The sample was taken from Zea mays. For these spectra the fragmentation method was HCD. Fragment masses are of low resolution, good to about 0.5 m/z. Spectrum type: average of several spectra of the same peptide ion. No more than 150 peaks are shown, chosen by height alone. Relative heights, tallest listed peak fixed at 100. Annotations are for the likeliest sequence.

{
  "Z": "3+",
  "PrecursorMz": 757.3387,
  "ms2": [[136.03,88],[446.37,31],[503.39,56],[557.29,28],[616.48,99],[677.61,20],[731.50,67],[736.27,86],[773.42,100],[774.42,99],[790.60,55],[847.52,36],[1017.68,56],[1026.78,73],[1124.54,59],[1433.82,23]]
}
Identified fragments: imm(Y) (136.03); y_4 (446.37); y_5 (503.39); y_6 (616.48); y_12^2 (677.61); y_7 (731.50); y_14^2 (790.60); b_9 or y_18-H2O^2 (1017.68); y_18^2 (1026.78); y_10 (1124.54); y_13-H2O (1433.82)
Top candidate: AM(ox)EVDEKPTEDYN(deam)DIGGLEK, 90%
Molecular formula: C95H148N22O40S
Share of listed intensity explained: 64%
Bond coverage: 8 of 19
Order not fixed by the main ion series: A1-M2, E3-E6, K7-P8, T9-E10, D11-N13, G17-K20